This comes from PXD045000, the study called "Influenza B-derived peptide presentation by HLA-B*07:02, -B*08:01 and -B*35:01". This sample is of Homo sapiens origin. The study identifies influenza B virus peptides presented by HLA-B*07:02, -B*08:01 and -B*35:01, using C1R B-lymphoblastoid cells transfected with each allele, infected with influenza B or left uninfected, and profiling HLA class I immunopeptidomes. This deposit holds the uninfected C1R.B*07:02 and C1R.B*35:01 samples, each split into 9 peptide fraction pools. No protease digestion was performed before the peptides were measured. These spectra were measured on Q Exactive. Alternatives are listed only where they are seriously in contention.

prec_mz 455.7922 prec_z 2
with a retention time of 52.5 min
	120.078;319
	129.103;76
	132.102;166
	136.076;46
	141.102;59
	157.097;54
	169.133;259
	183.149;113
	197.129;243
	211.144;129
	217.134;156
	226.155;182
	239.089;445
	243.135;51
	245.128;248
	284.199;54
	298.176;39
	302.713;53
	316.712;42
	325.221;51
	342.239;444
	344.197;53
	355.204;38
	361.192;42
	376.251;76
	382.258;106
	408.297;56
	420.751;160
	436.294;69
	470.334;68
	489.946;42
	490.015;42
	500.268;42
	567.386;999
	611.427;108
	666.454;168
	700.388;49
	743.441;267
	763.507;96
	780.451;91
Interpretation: FPVPKPIL
Confidence in the match: 99%
Alternatives: none
Formula: C47H75N9O9; Error: +1.2 ppm; Cleavages seen: 6 of 7; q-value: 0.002; From protein: Acyl-CoA dehydrogenase family member 11 (ACAD11, Q709F0); Protein positions: 99-106
Ions assigned: immonium F 120.078 | y1 132.102 | int. PV-CO 169.133 | int. PI-CO 183.149 | int. PV 197.129 | int. PI 211.144 | a2 217.134 | int. PK 226.155 | b2 245.128 | y5++ 284.199 | y6-NH3++ 325.221 | y3 342.239 | b3 344.197 | y7++ 382.258 | int. PKPI 436.294 | y4 470.334 | y5 567.386 | y6 666.454 | y7 763.507